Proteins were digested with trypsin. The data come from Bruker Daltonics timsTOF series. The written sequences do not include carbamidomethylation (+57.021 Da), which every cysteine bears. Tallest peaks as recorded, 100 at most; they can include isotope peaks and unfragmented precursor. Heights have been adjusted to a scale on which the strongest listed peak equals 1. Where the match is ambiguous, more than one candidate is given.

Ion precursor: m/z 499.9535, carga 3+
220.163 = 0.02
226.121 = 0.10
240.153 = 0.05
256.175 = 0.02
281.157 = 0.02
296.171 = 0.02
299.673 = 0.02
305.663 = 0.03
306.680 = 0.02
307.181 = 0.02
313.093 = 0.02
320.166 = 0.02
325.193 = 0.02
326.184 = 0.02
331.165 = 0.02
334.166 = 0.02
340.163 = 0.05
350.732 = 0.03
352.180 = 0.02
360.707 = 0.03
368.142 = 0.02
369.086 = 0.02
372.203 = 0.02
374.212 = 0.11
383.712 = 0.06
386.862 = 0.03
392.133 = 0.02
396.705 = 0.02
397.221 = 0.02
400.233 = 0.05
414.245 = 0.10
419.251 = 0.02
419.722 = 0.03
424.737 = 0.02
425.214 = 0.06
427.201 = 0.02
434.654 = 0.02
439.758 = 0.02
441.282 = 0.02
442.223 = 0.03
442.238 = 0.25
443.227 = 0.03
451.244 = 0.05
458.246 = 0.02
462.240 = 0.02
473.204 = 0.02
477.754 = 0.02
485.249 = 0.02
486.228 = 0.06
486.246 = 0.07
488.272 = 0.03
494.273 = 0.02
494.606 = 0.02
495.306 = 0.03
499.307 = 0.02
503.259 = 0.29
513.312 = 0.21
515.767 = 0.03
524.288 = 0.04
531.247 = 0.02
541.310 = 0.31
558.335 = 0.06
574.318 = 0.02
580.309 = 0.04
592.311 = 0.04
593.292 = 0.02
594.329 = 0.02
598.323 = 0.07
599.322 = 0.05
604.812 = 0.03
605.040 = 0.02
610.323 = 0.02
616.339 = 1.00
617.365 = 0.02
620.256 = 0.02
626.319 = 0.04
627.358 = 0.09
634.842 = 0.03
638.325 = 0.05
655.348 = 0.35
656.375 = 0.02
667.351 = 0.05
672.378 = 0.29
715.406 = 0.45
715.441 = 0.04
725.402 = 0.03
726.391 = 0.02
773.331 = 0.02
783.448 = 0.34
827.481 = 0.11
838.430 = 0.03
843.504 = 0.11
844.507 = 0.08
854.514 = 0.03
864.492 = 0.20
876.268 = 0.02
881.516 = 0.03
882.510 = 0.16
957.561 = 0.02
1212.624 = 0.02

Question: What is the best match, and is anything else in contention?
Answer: VRGEVNKVIEQAR, 99%

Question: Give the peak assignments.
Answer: 256.18 b_2 | 296.17 b_3-17 | 299.67 y_5-18^2 | 374.21 y_3 | 383.71 b_7-17^2 | 414.25 a_4 | 425.21 b_4-17 | 441.28 int. VNKV | 442.24 b_4 | 485.25 y_4-18 | 486.23 y_4-17 | 494.27 prec-17^3 | 494.61 prec-17^3 isotope | 503.26 y_4 | 513.31 a_5 | 524.29 b_5-17 | 541.31 b_5 | 598.32 y_5-18 | 599.32 y_5-18 isotope | 616.34 y_5 | 627.36 a_6 | 638.33 b_6-17 | 655.35 b_6 | 715.41 y_6 | 783.45 b_7 | 843.50 y_7 | 844.51 y_7 isotope | 854.51 a_8 | 864.49 b_8-18 | 882.51 b_8 | 957.56 y_8